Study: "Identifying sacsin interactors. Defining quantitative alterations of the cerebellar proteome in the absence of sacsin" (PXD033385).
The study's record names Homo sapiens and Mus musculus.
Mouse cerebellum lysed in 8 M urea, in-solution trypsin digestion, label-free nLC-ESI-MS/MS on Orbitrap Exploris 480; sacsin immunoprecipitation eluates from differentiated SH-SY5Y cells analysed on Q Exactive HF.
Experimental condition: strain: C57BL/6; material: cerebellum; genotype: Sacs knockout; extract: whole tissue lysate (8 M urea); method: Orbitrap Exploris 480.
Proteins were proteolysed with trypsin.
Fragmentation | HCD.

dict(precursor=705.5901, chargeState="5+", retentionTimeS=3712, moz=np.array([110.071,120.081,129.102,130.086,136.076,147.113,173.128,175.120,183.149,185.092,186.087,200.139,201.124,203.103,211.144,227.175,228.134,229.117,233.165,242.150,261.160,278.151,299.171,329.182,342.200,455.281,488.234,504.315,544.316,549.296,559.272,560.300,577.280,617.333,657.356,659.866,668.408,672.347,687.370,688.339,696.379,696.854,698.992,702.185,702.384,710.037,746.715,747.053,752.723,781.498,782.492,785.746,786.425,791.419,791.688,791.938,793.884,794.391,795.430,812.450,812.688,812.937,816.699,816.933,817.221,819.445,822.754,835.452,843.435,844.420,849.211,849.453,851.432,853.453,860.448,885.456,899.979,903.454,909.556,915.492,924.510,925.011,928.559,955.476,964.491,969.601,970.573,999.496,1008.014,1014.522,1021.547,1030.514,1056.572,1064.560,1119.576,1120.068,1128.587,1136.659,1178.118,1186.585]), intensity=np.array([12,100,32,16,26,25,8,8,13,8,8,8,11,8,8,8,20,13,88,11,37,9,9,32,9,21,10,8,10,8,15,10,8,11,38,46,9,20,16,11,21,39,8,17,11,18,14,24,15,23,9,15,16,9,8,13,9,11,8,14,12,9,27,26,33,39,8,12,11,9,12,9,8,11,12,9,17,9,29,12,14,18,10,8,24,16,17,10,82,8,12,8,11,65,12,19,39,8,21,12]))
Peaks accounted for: y1 at 175.120; y4 at 544.316; y7 at 915.492; y8 at 1030.514; y13++ at 835.452; y14++ at 899.979; y15++ at 964.491; y16++ at 1008.014; y16+++ at 672.347; y17++ at 1064.560; y17+++ at 710.037; y18++ at 1128.587; y18+++ at 752.723; y19++ at 1178.118; y19+++ at 785.746; b2 at 261.160; b8 at 928.559; y15-H2O++ at 955.476; y16-NH3++ at 999.496; y18-H2O++ at 1119.576; y18-NH3++ at 1120.068; a2 at 233.165; precursor-NH3^5 at 702.185; internal QLS at 329.182; imm F at 120.081; precursor-NH3^5 13C at 702.384
Leading candidate: LFTTVRPLIQVQLSEEQIRNKDEEIQQLR
ID confidence: 0.90
Competing matches: nothing close
Mods: none; Calculated mass: 3522.9158 Da; Error: -0.5 ppm; Bond coverage: 13 of 28; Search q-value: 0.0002; Neutral mass: 3522.914 Da; Residues whose order the peaks leave open: L1-F2, T3-L8, I9-Q10, Q17-K21, E23-I25, Q26-L28